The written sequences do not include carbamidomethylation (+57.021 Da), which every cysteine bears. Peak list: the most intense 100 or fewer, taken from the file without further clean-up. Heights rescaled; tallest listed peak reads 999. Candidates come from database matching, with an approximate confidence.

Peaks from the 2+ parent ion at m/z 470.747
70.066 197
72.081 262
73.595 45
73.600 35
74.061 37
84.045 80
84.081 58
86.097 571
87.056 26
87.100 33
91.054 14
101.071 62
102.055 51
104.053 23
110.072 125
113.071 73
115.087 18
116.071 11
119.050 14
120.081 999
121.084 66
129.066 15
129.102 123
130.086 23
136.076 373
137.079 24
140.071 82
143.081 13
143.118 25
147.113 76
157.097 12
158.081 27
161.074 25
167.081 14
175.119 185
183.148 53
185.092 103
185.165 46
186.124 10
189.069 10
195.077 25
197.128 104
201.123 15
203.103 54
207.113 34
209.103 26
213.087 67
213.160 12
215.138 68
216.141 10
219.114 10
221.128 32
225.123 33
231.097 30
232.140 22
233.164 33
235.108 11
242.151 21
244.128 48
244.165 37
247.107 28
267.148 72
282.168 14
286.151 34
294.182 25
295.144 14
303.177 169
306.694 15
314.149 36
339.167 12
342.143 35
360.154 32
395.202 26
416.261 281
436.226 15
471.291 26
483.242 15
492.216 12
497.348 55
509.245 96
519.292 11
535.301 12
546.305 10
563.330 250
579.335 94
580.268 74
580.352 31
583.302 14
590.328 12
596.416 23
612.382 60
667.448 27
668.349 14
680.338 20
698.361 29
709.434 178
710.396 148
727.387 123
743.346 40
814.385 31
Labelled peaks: y(1) +R 175.119 | y(2) +Q 303.177 | y(3) +L 416.261 | y(4) +F 563.330 | y(4)++ 282.168 | y(5) +F 710.396 | b(2) +ET 231.097 | y(2)-NH3 286.151 | y(4)-NH3 546.305 | b(2)-H2O 213.087 | b(3)-H2O 360.154 | a(1) 102.055 | a(2) 203.103 | int. LQ 242.151 | int. FF-CO 267.148 | int. FF 295.144 | imm(T) 74.061 | imm(E-H2O) 84.045 | imm(L/I) 86.097 | imm(Q) 101.071 | imm(F) 120.081 | imm(L/I) iso1 87.100 | imm(F) iso1 121.084
Possible identities:
1. ETFFLQR (0.95)
Mods: none; Intensity explained: 47%; Cleavages seen: 5 of 6; Source protein: Protein kinase domain-containing protein (NEMVEDRAFT_v1g82599, A7RIM4); Protein positions: 749-755; Precursor neutral mass: 939.479 Da

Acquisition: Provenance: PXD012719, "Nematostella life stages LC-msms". The sample was taken from Nematostella vectensis. Enzyme: trypsin. MS used: Q Exactive. Fragment peaks have been charge-reduced to 1+ wherever their charge could be determined.